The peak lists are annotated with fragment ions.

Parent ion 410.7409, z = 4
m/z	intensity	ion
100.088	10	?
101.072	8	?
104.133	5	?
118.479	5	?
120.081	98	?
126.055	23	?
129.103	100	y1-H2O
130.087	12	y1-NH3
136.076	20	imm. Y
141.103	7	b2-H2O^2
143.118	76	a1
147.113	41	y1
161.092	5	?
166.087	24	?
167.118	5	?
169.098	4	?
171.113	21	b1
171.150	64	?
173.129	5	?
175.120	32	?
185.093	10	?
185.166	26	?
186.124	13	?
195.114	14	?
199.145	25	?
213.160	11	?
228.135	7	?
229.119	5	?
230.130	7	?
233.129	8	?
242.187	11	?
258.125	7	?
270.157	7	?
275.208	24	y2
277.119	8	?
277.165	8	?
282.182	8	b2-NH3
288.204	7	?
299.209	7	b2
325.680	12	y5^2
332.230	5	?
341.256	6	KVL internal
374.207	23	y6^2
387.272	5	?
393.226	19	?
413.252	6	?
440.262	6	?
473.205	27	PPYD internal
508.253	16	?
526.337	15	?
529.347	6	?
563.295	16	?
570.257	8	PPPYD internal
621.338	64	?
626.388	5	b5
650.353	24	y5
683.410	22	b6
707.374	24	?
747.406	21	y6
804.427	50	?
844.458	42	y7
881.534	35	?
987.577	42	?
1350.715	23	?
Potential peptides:
#1 [+57.0215]-LKVLDGIPPPYDKK (confidence 0.45)
#2 LKVLD[+57.0215]GIPPPYDKK (confidence 0.20)
#3 LK[+57.0215]VLDGIPPPYDKK (confidence 0.10)
#4 another sequence or form (confidence 0.25)

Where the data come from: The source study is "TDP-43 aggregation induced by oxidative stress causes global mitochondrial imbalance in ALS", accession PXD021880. The origin of the sample is Mus musculus. Enzyme: trypsin. What were the spectra measured on? Q Exactive HF. Fragment peaks have been charge-reduced to 1+ wherever their charge could be determined.